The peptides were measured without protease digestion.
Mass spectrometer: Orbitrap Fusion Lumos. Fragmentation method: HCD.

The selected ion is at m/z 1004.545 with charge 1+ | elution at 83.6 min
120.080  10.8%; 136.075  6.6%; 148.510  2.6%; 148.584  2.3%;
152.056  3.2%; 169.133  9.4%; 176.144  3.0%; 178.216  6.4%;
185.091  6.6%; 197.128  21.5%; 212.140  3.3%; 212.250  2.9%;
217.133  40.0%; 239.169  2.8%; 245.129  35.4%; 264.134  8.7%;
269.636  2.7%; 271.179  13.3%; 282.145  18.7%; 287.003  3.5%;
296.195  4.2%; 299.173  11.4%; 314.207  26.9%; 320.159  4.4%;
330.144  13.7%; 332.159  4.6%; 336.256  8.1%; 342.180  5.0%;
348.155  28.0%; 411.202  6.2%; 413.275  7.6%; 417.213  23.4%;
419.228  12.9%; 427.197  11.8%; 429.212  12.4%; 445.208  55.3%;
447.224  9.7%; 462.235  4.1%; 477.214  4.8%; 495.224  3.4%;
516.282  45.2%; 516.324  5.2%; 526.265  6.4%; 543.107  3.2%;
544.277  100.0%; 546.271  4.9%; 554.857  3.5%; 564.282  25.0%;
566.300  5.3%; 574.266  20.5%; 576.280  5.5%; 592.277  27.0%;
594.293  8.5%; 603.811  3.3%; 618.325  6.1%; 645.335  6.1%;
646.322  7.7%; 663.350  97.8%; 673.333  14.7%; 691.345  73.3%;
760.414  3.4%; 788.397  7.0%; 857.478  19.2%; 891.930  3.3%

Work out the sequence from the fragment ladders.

The precursor ion at m/z 1004.545 carries charge 1+, so its neutral mass is 1003.538 Da.

y-ion series, C-terminus onward, starting at 19.018 (water plus a proton):
y(n) 314.207: +295.189 = a stretch of undetermined residues
y(n) 413.275: +99.068 = V
y(n) 857.478: +444.203 = a stretch of undetermined residues
Subtract the last y ion from the whole peptide (MH+): 147.07 = F

b-ion ladder, read starting at the N-terminus, from a single proton (1.007):
b2 245.129: +244.122 = a gap that fits F + P, or L/I + M (order open)
b3 342.180: +97.051 = P
b4 429.212: +87.032 = S
b5 592.277: +163.065 = Y
b6 691.345: +99.068 = V
b7 788.397: +97.052 = P
Step from the final b ion to the whole peptide (MH+ - H2O): 198.14 = tentatively V + V

From b 245.129, y 857.478 and the neutral mass: 97.05 = P

Together the steps give FPPSYVP[gap 198.14], with each open stretch written as its mass.

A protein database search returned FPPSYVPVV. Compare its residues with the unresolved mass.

198.14: VV, 198.137 by calculation
Its calculated mass is 1003.538 Da, and the precursor gives 1003.538.

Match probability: 0.99
What each peak is: [(120.080, "imm(F)"), (136.075, "imm(Y)"), (217.133, "a2"), (245.129, "b2"), (264.134, "internal-PPS-H2O"), (282.145, "internal-PPS"), (296.195, "y3-H2O"), (314.207, "y3"), (330.144, "internal-PSY-H2O"), (342.180, "b3"), (348.155, "internal-PSY"), (411.202, "b4-H2O"), (413.275, "y4"), (429.212, "b4"), (445.208, "internal-PPSY"), (447.224, "internal-PSYV"), (544.277, "internal-PPSYV"), (564.282, "a5"), (574.266, "b5-H2O"), (592.277, "b5"), (663.350, "a6"), (673.333, "b6-H2O"), (691.345, "b6"), (788.397, "b7"), (857.478, "y8")]